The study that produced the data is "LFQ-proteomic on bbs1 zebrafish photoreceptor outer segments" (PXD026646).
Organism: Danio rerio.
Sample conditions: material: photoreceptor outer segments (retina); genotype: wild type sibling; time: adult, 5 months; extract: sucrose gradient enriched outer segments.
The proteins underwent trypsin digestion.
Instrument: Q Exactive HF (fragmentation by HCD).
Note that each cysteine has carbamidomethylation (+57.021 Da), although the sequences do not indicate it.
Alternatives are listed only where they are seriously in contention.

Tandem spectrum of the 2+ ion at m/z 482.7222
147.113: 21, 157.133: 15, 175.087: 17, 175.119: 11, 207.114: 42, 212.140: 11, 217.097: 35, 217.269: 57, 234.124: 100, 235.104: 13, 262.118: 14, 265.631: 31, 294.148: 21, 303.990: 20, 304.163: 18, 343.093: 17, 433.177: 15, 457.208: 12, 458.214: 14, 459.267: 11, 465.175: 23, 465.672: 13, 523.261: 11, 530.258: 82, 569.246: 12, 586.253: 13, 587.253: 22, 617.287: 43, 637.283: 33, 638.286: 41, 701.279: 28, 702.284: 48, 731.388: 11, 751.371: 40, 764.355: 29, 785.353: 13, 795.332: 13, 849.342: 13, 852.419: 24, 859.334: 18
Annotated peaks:
175.119  y1 +R
304.163  y2 +E
530.258  y4 +PE
265.631  y4(2+)
617.287  y5 +S
764.355  y6 +F
Assignment: EAFSPEER
Probability: 0.98
Alternative assignments: none found
Chemical formula: C41H61N11O16; Theoretical neutral mass: 963.4298 Da; From protein: 2-oxoadipate dehydrogenase complex component E1 (dhtkd1, Q5PRA2); Residues: 157-164; Observed mass: 963.430 Da; Residues whose order the peaks leave open: E1-A2, P5-E6